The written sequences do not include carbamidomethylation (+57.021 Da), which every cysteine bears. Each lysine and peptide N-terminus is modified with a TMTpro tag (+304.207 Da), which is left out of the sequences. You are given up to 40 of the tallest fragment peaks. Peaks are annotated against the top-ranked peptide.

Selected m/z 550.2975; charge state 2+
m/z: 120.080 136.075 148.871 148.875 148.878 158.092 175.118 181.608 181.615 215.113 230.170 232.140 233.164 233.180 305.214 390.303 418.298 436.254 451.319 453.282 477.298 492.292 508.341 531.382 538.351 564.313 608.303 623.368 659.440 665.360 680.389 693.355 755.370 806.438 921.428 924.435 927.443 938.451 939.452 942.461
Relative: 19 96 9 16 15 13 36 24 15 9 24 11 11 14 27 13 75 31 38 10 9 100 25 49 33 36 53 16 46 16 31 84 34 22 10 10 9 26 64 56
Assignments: 175.118 = y1 +R, 232.140 = y2 +G, 492.292 = y4 +FI, 608.303 = b3 +GMD, 755.370 = b4 +F, 158.092 = y1-NH3, 215.113 = y2-NH3, 120.080 = imm F, 305.214 = cleaved tag
Ranking:
#1 GMDFIGR | good
Chemical formula: C42[13C]7H79N11[15N]2O13S
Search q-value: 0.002
Protein: Pyruvate dehydrogenase phosphatase regulatory subunit, mitochondrial (PDPR, Q8NCN5)
Protein positions: 746-752
Taxon: Homo sapiens
Observed mass: 1098.580 Da
Order not shown by the fragments: G1-D3

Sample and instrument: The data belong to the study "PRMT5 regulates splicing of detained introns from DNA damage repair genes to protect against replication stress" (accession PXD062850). Derived from Homo sapiens. The study asks why Merkel cell carcinoma cells are sensitive to PRMT5 inhibition. Cells were treated with a PRMT5 inhibitor for 4, 8 or 12 days and profiled by multiplexed TMT proteomics, alongside CRISPR screening and transcriptome analysis of detained intron splicing. Sample conditions: material: Merkel cell carcinoma cells. Proteins were cut into peptides with trypsin. Acquisition details: instrument Orbitrap Eclipse, fragmentation HCD.